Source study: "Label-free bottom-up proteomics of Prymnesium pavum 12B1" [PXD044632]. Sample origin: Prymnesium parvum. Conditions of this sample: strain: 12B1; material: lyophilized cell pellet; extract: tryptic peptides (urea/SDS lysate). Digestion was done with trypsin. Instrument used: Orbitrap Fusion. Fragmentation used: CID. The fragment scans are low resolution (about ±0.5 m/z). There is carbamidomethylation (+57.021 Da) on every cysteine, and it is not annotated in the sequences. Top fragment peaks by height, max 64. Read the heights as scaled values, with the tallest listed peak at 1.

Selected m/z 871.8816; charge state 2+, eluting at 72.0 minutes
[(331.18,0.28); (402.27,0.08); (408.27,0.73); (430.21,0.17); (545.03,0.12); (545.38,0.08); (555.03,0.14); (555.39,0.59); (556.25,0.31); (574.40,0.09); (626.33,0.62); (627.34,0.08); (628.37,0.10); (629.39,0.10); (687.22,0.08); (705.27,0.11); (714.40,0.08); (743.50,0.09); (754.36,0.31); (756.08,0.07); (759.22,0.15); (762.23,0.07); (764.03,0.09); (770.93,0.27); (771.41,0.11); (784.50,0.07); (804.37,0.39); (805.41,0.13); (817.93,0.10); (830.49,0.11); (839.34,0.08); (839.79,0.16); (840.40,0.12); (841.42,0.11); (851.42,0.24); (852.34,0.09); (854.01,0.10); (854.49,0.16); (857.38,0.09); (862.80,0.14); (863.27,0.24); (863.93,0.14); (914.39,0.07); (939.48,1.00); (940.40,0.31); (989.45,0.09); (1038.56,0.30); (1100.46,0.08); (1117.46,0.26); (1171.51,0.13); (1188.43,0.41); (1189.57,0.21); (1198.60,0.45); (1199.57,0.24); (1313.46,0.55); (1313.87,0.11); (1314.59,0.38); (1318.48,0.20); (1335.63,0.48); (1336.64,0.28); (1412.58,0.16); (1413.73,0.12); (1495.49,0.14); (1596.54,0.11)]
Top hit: MAQVDCVANQAFCTK
How sure: 99%
Runners-up: none
Mods: only the fixed ones; Calculated monoisotopic mass: 1741.7586 Da; Precursor error: -5.7 ppm; Organism: Prymnesium parvum
Fragment annotation: y8 at 939.48, y3 at 408.27, y5 at 626.33, y4 at 555.39, y11 at 1313.46, b12 at 1335.63, y10 at 1198.60, b11 at 1188.43, b7 at 804.37, y6 at 754.36, y8 isotope at 940.40, y9 at 1038.56, b12 isotope at 1336.64, b3 at 331.18, y13 2+ at 770.93, b10 at 1117.46, y7-NH3 at 851.42, y10 isotope at 1199.57, b11 isotope at 1189.57, b4 at 430.21, y12 at 1412.58, prec-H2O 2+ at 862.80, b7 isotope at 805.41, b11-NH3 at 1171.51, y12 isotope at 1413.73, b14 at 1596.54, b6 at 705.27, b8-H2O at 857.38, b9 at 989.45, y7-NH3 isotope at 852.34, y5 isotope at 627.34, b6-H2O at 687.22, a4 at 402.27, b5 at 545.38, b10-NH3 at 1100.46